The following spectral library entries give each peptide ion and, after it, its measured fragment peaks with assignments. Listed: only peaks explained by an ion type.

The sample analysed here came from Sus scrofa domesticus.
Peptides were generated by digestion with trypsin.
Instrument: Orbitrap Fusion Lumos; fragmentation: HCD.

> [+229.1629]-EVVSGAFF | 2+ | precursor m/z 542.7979
[120.08, 1.00] "immonium F"
[166.09, 0.18] "y1"
[230.17, 0.19] "cleaved tag"
[313.15, 0.07] "y2"
[331.22, 0.06] "a1"
[359.21, 0.29] "b1"
[430.29, 0.11] "a2"
[458.28, 0.47] "b2"
[529.36, 0.05] "a3"
[557.35, 0.28] "b3"
[616.39, 0.02] "a4"
[626.37, 0.07] "b4-H2O"
[644.38, 0.26] "b4"
[673.41, 0.05] "a5"
[683.39, 0.19] "b5-H2O"
[701.40, 0.82] "b5"
[744.44, 0.29] "a6"
[772.44, 0.32] "b6"
Est. probability: 99%

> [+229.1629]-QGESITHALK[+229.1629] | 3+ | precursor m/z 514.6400
[110.07, 0.60] "immonium H"
[209.10, 0.11] "int. HA"
[230.17, 1.00] "cleaved tag"
[239.11, 0.10] "int. TH"
[349.23, 0.09] "y4(2+)"
[358.23, 0.15] "b1"
[376.28, 0.65] "y1"
[415.25, 0.08] "b2"
[489.36, 0.57] "y2"
[544.29, 0.39] "b3"
[560.40, 0.67] "y3"
[603.33, 0.14] "a4"
[613.31, 0.15] "b4-H2O"
[631.33, 0.74] "b4"
[697.46, 0.12] "y4"
[716.41, 0.21] "a5"
[744.41, 0.30] "b5"
[827.45, 0.23] "b6-H2O"
[845.46, 0.30] "b6"
Est. probability: 99%

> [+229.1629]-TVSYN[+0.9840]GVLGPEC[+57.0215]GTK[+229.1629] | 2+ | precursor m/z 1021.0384
[136.08, 0.05] "immonium Y"
[155.08, 0.05] "int. GP"
[227.10, 0.05] "int. PE"
[230.17, 1.00] "cleaved tag"
[284.12, 0.04] "int. GPE"
[303.22, 0.24] "a1"
[331.22, 0.47] "b1"
[376.28, 0.21] "y1"
[387.13, 0.04] "int. PEC[+57.0215]"
[402.29, 0.10] "a2"
[412.28, 0.04] "b2-H2O"
[430.29, 0.25] "b2"
[477.32, 0.08] "y2"
[489.32, 0.07] "a3"
[499.31, 0.08] "b3-H2O"
[517.32, 0.29] "b3"
[534.34, 0.11] "y3"
[652.39, 0.12] "a4"
[680.38, 0.07] "b4"
[694.37, 0.13] "y4"
[795.41, 0.25] "b5"
[824.43, 0.04] "a6"
[852.43, 0.14] "b6"
[920.47, 0.08] "y6"
[923.50, 0.05] "a7"
[924.51, 0.05] "a7 isotope"
[951.50, 0.06] "b7"
[977.49, 0.13] "y7"
[1090.57, 0.07] "y8"
Est. probability: 99%

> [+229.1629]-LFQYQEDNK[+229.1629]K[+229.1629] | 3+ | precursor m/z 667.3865
[230.17, 1.00] "cleaved tag"
[315.26, 0.18] "a1"
[343.25, 0.36] "b1"
[376.28, 0.25] "y1"
[424.29, 0.07] "y3(2+)"
[490.32, 0.11] "b2"
[618.38, 0.09] "b3"
Est. probability: 99%

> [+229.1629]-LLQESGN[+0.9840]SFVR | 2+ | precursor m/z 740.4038
[120.08, 0.09] "immonium F"
[158.09, 0.06] "y1-NH3"
[175.12, 0.32] "y1"
[230.17, 1.00] "cleaved tag"
[257.16, 0.09] "y2-NH3"
[315.26, 0.17] "a1"
[343.25, 0.25] "b1"
[404.23, 0.04] "y3-NH3"
[456.34, 0.14] "b2"
[508.29, 0.61] "y4"
[584.40, 0.13] "b3"
[662.32, 0.04] "y6-H2O"
[713.44, 0.10] "b4"
[767.37, 0.06] "y7"
[800.47, 0.05] "b5"
[972.52, 0.09] "b7"
[1059.55, 0.05] "b8"
Est. probability: 99%